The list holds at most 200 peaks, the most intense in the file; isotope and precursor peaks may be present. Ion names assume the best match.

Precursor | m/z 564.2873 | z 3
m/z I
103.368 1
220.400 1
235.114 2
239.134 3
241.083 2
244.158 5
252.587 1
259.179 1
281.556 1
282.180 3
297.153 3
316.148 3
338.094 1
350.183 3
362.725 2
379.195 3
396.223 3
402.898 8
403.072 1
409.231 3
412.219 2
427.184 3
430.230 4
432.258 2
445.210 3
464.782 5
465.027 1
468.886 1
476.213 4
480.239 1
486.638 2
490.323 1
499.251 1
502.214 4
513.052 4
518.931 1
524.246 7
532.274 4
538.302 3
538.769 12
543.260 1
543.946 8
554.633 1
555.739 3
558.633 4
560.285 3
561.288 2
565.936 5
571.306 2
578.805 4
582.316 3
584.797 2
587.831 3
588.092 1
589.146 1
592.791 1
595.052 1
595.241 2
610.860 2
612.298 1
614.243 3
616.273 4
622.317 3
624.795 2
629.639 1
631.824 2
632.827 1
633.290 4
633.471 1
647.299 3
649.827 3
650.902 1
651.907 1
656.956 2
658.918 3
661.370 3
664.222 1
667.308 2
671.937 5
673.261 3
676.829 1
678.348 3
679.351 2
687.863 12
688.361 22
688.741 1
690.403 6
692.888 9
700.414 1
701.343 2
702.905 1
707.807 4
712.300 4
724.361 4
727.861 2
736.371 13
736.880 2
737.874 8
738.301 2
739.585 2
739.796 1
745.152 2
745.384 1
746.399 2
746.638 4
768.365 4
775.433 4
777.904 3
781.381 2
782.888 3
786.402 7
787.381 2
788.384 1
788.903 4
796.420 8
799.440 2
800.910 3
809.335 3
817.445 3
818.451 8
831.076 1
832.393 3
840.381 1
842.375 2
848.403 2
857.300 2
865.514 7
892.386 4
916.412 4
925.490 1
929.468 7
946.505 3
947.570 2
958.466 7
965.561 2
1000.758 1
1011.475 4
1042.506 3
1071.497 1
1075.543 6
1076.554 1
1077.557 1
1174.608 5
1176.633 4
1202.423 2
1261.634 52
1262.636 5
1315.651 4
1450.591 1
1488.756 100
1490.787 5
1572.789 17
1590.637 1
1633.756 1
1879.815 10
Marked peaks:
m/z 432.258: y3 +KER
m/z 817.445: y6 +QKE
m/z 409.231: y6++
m/z 946.505: y7 +E
m/z 1075.543: y8 +E
m/z 1174.608: y9 +V
m/z 1261.634: y10 +S
m/z 687.863: y11++ +L
m/z 1488.756: y12 +N
m/z 430.230: b4
m/z 745.384: b7 +SVE
m/z 799.440: y6-H2O
m/z 929.468: y7-NH3
m/z 578.805: y9-H2O++
m/z 622.317: y10-H2O++
m/z 736.371: y12-NH3++
m/z 1572.789: y13-NH3
m/z 786.402: y13-H2O++
m/z 412.219: b4-H2O
m/z 499.251: b5-H2O
m/z 316.148: SVE internal
m/z 1076.554: y8 iso1
m/z 1077.557: y8 iso2
m/z 1262.636: y10 iso1
Candidates, best first:
1. TTNLSVEEQKEKER (confident)
Modified residues: none
Chemical formula: C69H119N21O28
Cleavages seen: 8 of 13
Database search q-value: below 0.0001
Observed mass: 1689.840 Da
Order not shown by the fragments: Q9-E11, K12-R14

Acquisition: This sample is of Homo sapiens origin. The sample: material: esophageal biopsy. Proteolysis: trypsin. Spectra were acquired on timsTOF Pro 2.